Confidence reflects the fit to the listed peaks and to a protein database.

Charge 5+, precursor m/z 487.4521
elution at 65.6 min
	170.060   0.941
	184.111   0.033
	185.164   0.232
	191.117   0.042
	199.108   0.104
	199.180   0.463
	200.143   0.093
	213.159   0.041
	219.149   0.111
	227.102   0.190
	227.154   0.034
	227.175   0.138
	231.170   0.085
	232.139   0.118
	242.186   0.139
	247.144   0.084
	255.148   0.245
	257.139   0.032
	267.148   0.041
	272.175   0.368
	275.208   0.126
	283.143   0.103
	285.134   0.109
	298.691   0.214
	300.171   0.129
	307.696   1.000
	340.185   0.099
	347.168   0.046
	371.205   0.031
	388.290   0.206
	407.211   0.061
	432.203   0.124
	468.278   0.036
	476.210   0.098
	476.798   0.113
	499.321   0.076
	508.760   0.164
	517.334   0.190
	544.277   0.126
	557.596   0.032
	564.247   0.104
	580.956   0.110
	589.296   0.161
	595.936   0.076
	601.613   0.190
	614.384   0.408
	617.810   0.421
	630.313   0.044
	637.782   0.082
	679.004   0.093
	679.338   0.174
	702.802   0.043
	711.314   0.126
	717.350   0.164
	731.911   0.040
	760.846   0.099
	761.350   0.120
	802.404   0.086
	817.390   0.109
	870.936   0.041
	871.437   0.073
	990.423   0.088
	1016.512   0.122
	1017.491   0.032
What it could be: {"WLVFFHFGKNENANDPELKK": 0.90}
Elemental formula: C115H165N29O30; Theoretical neutral mass: 2432.2277 Da; Precursor error: -1.5 ppm; Explained intensity: 40%; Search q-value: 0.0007; Species: Mus musculus; Neutral mass: 2432.224 Da; Order not shown by the fragments: W1-L2, F7-D15
Peak labels: a2 = 272.175, y2 = 275.208, y5-H2O^2+ = 298.691, b2 = 300.171, y5^2+ = 307.696, int PEL = 340.185, y3 = 388.290, int FFH = 432.203, int PELK = 468.278, y4-H2O = 499.321, b8-H2O^2+ = 508.760, y4 = 517.334, y15^3+ = 580.956, y5 = 614.384, b10-NH3^2+ = 630.313, y17^3+ = 679.004, y17^3+ iso1 = 679.338, y14^2+ = 802.404, y15^2+ = 870.936, y15^2+ iso1 = 871.437, b8-H2O = 1016.512

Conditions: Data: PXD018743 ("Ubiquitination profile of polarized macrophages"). Species: Mus musculus. Sample details: material: macrophages; treatment: lipopolysaccharide; extract: K-ε-GG ubiquitin remnant peptide enrichment. Proteins were digested with trypsin. Tandem mass spectra were obtained on Q Exactive by means of HCD fragmentation.